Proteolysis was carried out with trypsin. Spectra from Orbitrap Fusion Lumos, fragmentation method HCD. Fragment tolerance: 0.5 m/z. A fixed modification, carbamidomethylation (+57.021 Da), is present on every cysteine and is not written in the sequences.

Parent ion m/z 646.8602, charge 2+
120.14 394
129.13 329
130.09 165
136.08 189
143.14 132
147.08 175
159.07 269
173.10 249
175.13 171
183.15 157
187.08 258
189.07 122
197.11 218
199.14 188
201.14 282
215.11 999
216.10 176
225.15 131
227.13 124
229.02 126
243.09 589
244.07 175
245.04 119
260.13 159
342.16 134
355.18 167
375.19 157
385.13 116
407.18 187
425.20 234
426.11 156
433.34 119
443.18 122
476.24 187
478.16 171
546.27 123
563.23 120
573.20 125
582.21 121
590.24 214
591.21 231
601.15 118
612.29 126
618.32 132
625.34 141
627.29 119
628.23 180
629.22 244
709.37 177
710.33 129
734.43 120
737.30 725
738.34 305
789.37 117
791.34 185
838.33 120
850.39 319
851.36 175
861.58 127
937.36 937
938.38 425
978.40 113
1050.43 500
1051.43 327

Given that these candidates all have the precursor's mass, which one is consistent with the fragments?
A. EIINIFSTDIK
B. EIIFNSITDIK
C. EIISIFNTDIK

Candidate C, EIISIFNTDIK. Match counts for b and y ions: 10 for A, 8 for B and 13 for C.

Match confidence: 99%
Ion assignments: 147.08 y1, 260.13 y2, 375.19 y3, 476.24 y4, 590.24 y5, 737.30 y6, 850.39 y7, 937.36 y8, 1050.43 y9, 243.09 b2, 443.18 b4, 129.13 y1-H2O, 225.15 b2-H2O, 425.20 b4-H2O, 215.11 a2, 789.37 a7, 120.14 imm. F, 738.34 y6 iso1, 851.36 y7 iso1, 938.38 y8 iso1, 1051.43 y9 iso1